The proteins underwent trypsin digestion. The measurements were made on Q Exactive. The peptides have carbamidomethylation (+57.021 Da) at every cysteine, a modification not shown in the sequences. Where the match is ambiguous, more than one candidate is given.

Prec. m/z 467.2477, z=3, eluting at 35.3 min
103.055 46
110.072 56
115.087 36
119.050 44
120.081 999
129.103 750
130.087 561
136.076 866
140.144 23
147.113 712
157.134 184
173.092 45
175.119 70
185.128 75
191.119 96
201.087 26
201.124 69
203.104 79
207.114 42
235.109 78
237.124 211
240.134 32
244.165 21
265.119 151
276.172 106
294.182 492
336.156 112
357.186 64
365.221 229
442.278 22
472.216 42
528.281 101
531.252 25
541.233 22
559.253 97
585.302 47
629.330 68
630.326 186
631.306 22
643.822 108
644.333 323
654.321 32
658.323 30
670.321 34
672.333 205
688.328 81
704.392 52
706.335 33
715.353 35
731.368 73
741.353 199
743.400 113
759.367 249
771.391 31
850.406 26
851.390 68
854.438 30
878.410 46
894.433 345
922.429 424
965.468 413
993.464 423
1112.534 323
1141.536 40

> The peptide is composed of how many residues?
12 residues in total.

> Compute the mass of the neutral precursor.
1398.721 Da, found by subtracting 1.00728 from the m/z and multiplying the difference by 3.

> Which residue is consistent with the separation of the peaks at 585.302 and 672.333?
Peak-to-peak difference 87.031; matches serine (S), residue mass 87.032.

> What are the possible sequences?
IAERDSVTYAFK
Conf.: 99%

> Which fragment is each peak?
120.081 [imm F]; 129.103 [y(1)-H2O]; 130.087 [y(1)-NH3]; 136.076 [imm Y]; 147.113 [y(1)]; 157.134 [a(2)]; 173.092 [internal-AE-CO]; 185.128 [b(2)]; 201.087 [internal-AE]; 201.124 [internal-VT]; 207.114 [internal-YA-CO]; 235.109 [internal-YA]; 237.124 [internal-TY-CO]; 265.119 [internal-TY]; 276.172 [y(2)-H2O]; 294.182 [y(2)]; 336.156 [internal-TYA]; 357.186 [internal-AER]; 365.221 [y(3)]; 472.216 [internal-AERD]; 528.281 [y(4)]; 585.302 [b(5)]; 629.330 [y(5)]; 643.822 [y(11)^2+]; 644.333 [a(6)]; 654.321 [b(6)-H2O]; 672.333 [b(6)]; 771.391 [b(7)]; 854.438 [b(8)-H2O]

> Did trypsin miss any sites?
It contains 1, located after R4.

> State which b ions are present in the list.
b2, b5, b6 and b7.

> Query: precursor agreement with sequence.
theoretical_mz=467.2454; error=+5.0 ppm.